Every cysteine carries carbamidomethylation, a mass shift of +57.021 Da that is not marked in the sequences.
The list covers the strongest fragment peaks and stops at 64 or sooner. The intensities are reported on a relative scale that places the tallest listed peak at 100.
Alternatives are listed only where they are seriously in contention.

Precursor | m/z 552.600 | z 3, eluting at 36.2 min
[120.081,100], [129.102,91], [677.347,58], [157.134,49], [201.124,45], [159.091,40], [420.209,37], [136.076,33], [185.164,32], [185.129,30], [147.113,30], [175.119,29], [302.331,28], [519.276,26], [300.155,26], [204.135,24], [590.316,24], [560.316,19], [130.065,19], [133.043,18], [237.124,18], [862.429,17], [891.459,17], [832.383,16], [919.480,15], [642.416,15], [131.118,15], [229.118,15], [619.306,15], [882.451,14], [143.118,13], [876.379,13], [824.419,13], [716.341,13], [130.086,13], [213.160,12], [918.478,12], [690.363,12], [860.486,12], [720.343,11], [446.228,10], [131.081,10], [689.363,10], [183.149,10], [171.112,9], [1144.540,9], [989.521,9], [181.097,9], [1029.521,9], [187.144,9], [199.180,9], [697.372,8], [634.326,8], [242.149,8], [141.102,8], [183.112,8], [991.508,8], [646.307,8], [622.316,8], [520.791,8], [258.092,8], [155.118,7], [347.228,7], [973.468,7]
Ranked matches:
  IKDSDSWFSAVSEGK 0.99
Mods: none
Elemental formula: C73H110N18O26
Theoretical neutral mass: 1654.7839 Da
Explained intensity: 39%
Backbone bonds with an ion: 8 of 14
Precursor neutral mass: 1654.778 Da
Residues the ladder does not order: I1-S6, S12-E13
Fragment assignments:
147.11 y1
204.14 y2
420.21 y4
519.28 y5
590.32 y6
677.35 y7
824.42 y8
646.31 b6
832.38 b7
129.10 y1-H2O
130.09 y1-NH3
120.08 imm(F)
159.09 imm(W)
Looks chimeric with: IADLVDFGQHTVQGR, charge 3, m/z 552.62; its peaks: y1 175.12, b2 185.13, b3 300.16, y5 560.32, y6 697.37, y8 882.45, y9 1029.52

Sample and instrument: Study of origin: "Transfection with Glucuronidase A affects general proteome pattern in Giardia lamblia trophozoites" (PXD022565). Sample origin: Giardia duodenalis assemblage B. Conditions of this sample: strain: WBC6; material: trophozoites; genotype: wild type (untransfected); medium: modified TYI-S-33. Enzyme used for proteolysis: trypsin. Which instrument and fragmentation? Q Exactive HF and HCD.